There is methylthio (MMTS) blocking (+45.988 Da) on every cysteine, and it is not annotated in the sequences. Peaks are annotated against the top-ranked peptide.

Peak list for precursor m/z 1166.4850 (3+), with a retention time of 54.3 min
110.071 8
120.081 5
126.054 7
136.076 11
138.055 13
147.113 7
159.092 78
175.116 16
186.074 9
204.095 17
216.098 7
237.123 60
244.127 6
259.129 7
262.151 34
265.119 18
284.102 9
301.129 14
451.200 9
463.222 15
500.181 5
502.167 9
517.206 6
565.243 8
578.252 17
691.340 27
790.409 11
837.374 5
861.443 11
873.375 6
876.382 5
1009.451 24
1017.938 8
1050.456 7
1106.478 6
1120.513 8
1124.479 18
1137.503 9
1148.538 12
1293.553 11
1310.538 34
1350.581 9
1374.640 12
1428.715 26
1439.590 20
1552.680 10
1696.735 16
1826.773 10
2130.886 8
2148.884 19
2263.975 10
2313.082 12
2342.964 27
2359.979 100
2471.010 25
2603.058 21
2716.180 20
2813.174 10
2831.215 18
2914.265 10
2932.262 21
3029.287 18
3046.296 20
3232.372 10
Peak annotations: y22 (2359.979) | W immonium (159.092) | a2 (237.123) | y2 (262.151) | y12 (1310.538) | y22-NH3 (2342.964) | b22-NH3 (2471.010) | y9 (1009.451) | y27 (2932.262) | y24 (2603.058) | y25 (2716.180) | y13 (1439.590) | y28 (3046.296) | y20 (2148.884) | y28-NH3 (3029.287) | b2 (265.119) | y10 (1124.479) | y26 (2831.215) | y1 (175.116) | y16 (1696.735) | y4 (463.222) | int. WN (301.129) | Y immonium (136.076) | y24-NH3++ (1293.553) | y26-H2O (2813.174) | y27-H2O (2914.265) | y29 (3232.372) | y14 (1552.680) | b3 (451.200) | b9 (1137.503) | y20-H2O (2130.886) | H immonium (110.071) | b4 (565.243) | int. NT (216.098) | int. WNTD (517.206) | y10-H2O (1106.478) | b7-H2O (876.382)
Peptide candidates:
* TYWNTDLNEPNN(+0.98)HAEGSLEGEDCAVLNSNSR at M+1 (medium)
* TYWNTDLN(+0.98)EPNN(+0.98)HAEGSLEGEDCAVLNSNSR (very low)
* TYWNTDLN(+0.98)EPN(+0.98)NHAEGSLEGEDCAVLNSNSR (very low)

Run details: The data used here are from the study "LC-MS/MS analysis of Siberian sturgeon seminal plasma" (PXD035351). Sample origin: Acipenser baerii. Experimental condition: material: seminal plasma; treatment: LH-RH injection. Protein cleavage by trypsin. What were the spectra measured on? Orbitrap Exploris 480.